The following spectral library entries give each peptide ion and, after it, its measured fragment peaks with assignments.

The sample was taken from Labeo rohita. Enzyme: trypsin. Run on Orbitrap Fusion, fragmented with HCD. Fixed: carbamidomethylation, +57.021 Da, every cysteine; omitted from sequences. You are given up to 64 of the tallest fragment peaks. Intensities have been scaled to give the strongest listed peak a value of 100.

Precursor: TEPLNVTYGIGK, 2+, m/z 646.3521
101.070	16
102.054	22 [E immonium]
110.070	32
120.080	26
127.085	11
129.065	12
129.101	38 [y1-18]
130.085	16 [y1-17]
133.042	12
136.074	54 [Y immonium]
143.117	30
147.111	38 [y1]
159.091	28
171.111	14
172.071	19
173.463	100
173.482	80
175.118	45
183.111	12
183.148	61
187.070	28
199.179	25
200.138	14
201.122	27
203.101	63 [a2]
204.133	24 [y2]
211.142	28
213.085	12 [b2-18]
215.137	24
217.135	12
223.105	12
230.075	16
231.095	38 [b2]
237.133	17
258.107	27
301.113	30
325.185	33 [int(PLN)]
336.202	17
374.238	17 [y4]
377.142	12
403.231	12
531.299	76 [y10^2]
532.279	13
537.298	15 [y5]
592.848	51
631.334	12
638.344	41 [y6]
652.339	14
703.404	22
737.407	15 [y7]
759.890	25
776.337	25
777.359	26
804.452	18
851.453	80 [y8]
858.440	12
877.383	76
964.545	37 [y9]
990.463	39
992.480	13
1061.588	72 [y10]
1154.550	11
1176.517	19
1196.530	12
ID confidence: good, 90%

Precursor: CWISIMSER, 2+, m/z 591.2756
120.080	12
129.101	10
130.064	5
130.085	5
133.041	8 [a1]
136.074	19
147.111	9
159.090	6 [W immonium]
166.085	5
173.126	6
173.467	26
173.485	10
175.117	13 [y1]
185.090	15
185.163	9
187.143	6
188.047	6
201.121	6
204.133	4
213.085	13
213.158	5
218.094	4
235.106	53
251.101	36
256.105	6
262.144	6
263.101	23
263.137	100
296.196	4
301.112	7
319.120	74 [a2]
328.185	10
329.106	6 [b2-18]
336.703	9
343.132	5
347.115	44 [b2]
359.132	5
360.153	4
374.167	4 [y3-17]
377.142	29
378.162	36
391.192	5 [y3]
460.199	8 [b3]
462.267	5
484.274	20
522.229	14 [y4]
529.215	6 [b4-18]
575.346	7
635.315	11 [y5]
648.335	5
672.269	5
672.399	97
705.333	8
722.345	80 [y6]
764.411	4
770.412	6
803.439	15
835.428	76 [y7]
841.451	5
870.490	6
900.448	5
917.478	18
967.537	6
1022.511	5
ID confidence: firm, 99%

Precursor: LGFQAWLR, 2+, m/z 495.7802
101.070	5 [Q immonium]
120.080	94 [F immonium]
129.101	4
136.075	17
143.117	20 [a2]
147.112	3
155.116	3
158.091	3 [y1-17]
159.091	4 [W immonium]
165.101	11
171.112	13 [b2]
173.464	7
173.483	4
175.118	29 [y1]
177.101	11 [int(GF-28)]
183.111	3
200.138	20
201.104	3
205.096	5 [int(GF)]
219.148	3
228.133	2
229.099	3
233.164	2
249.158	13
258.121	2 [int(AW)]
259.106	3
271.175	6 [y2-17]
273.159	3 [y4^2]
276.132	13 [int(FQ)]
277.152	4
282.180	3
288.201	13 [y2]
318.180	4 [b3]
328.186	7
333.153	6 [int(GFQ)]
335.206	5
337.190	2 [y5^2]
347.171	2 [int(FQA)]
381.718	4
402.212	5 [y6-17^2]
404.190	4 [int(GFQA)]
410.726	2 [y6^2]
430.300	3
446.237	2 [b4]
457.253	3 [y3-17]
474.280	27 [y3]
487.269	2
489.257	4
534.336	6
545.316	79 [y4]
602.337	6
655.363	4
656.348	21 [y5-17]
665.375	6
673.373	62 [y5]
706.447	3
715.420	13
743.435	6
762.428	22
820.441	30 [y6]
860.436	9 [y7-17]
877.461	100 [y7]
890.500	2
905.482	3
ID confidence: firm, 99%

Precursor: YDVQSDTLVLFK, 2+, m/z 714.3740
101.070	8 [Q immonium]
117.101	6
120.080	29 [F immonium]
129.101	18 [y1-18]
130.085	7 [y1-17]
136.074	97 [Y immonium]
147.111	25 [y1]
159.091	8
173.461	34
173.480	80
175.117	7
177.100	11
187.107	12 [int(DV-28)]
199.178	7
211.106	7
215.101	6 [int(DV)]
215.137	10 [int(TL)]
221.127	24
228.133	20 [int(VQ)]
233.090	15
233.162	8
235.142	7
249.125	9
249.157	36
251.100	30 [a2]
263.137	11
276.165	15
277.153	17 [y2-17]
279.095	100 [b2]
294.179	27 [y2]
378.164	19 [b3]
399.182	7
407.262	36 [y3]
415.145	6
417.194	13 [int(SDTL)]
506.330	17 [y4]
510.214	6
516.260	11
516.786	8 [y9-18^2]
528.228	9
532.268	9
619.407	6 [y5]
626.314	7
627.302	8
720.463	14 [y6]
800.152	8
809.445	8
810.447	10
835.485	12 [y7]
840.439	8
880.461	8
909.509	7
914.409	6
922.513	76 [y8]
1033.553	20 [y9-17]
1047.544	8
1048.546	18
1050.568	36 [y9]
1063.520	9
1077.602	8
1149.641	14 [y10]
1150.566	28
1182.775	6
1264.682	9 [y11]
ID confidence: firm, 99%